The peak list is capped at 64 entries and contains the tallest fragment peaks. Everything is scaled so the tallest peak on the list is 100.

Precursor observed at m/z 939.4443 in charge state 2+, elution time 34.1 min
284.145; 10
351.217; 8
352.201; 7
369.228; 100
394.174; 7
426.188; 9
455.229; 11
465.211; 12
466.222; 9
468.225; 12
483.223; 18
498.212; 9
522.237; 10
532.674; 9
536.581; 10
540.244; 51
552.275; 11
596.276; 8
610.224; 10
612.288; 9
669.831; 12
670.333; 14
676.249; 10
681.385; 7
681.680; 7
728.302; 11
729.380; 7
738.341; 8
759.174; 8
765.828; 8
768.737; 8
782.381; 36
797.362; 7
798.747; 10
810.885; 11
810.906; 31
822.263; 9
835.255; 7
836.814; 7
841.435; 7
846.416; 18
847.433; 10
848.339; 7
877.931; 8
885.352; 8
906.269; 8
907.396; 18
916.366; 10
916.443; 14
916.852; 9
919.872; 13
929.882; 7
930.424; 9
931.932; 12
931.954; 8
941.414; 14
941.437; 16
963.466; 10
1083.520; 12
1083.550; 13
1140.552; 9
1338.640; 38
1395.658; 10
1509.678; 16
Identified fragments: y3 +PPR at 369.228 | y6 +C[Propionamide]SV at 729.380 | y10 at 1083.520 | y11 +G at 1140.552 | y13 +PT at 1338.640 | y13++ at 669.831 | y14 +G at 1395.658 | y16++ +PA at 782.381 | y17++ +G at 810.885 | y18++ +A at 846.416 | b6 at 483.223 | b7 +G at 540.244 | b9 +PT at 738.341 | b12 +GPA at 963.466 | b17 at 1509.678 | y3-H2O at 351.217 | y3-NH3 at 352.201 | y12-H2O++ at 612.288 | b5-H2O at 394.174 | b6-H2O at 465.211 | b7-H2O at 522.237 | a6 at 455.229 | p-H2O++ at 930.424 | y13++ isotope at 670.333
Possible sequences:
#1 GEAGPAGPTGPAGEC[Propionamide]SVPPR - 0.99
Modified residues: propionamide on C15
Monoisotopic mass: 1876.8738 Da
Matched intensity: 52%
Bond coverage: 10 of 19
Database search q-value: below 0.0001
Taxon: Homo sapiens

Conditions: The sample comes from Homo sapiens. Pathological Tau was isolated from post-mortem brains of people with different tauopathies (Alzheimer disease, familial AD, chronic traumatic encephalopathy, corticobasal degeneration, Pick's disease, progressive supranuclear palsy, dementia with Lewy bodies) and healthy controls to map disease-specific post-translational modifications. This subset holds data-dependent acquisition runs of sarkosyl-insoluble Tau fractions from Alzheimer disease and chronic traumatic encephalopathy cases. Conditions of this sample: material: cerebral cortex; clinical group: Alzheimer disease; extract: sarkosyl-insoluble fraction. Peptides were generated by digestion with trypsin. Spectra were acquired on timsTOF Pro.